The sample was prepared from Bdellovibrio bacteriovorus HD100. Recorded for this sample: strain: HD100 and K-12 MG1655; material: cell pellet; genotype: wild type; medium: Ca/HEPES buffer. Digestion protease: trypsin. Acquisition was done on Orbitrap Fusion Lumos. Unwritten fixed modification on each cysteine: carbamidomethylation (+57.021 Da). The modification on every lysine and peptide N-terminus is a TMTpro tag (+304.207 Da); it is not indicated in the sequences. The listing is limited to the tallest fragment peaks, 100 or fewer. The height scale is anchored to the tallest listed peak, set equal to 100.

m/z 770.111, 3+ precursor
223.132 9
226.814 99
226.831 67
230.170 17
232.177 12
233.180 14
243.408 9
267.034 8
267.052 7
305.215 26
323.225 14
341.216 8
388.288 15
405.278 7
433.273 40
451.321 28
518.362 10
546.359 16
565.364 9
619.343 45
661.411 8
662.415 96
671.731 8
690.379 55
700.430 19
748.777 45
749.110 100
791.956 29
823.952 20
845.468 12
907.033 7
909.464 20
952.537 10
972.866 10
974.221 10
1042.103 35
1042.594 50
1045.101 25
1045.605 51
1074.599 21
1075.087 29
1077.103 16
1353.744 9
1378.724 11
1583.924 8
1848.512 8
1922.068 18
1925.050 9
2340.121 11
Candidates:
1. QLM[Oxidation]TDFTGKPNK | confident, 99%
Calculated mass: 2307.3078 Da; Backbone bonds with an ion: 6 of 11; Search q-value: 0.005; Source protein: S1/P1 Nuclease (Bd0441, Q6MQM4); Location: 97-108; Taxon: Bdellovibrio bacteriovorus
Matched peaks:
| m/z | ion |
|---|---|
| 451.321 | y1 |
| 565.364 | y2 |
| 662.415 | y3 |
| 700.430 | y7(2+) |
| 433.273 | b1 |
| 546.359 | b2 |
| 909.464 | b5 |
| 823.952 | b9(2+) |
| 845.468 | b5-CH4SO |
| 405.278 | a1 |
| 518.362 | a2 |
| 748.777 | precursor-CH4SO(3+) |
| 305.215 | cleaved tag |
| 749.110 | precursor-CH4SO(3+) iso1 |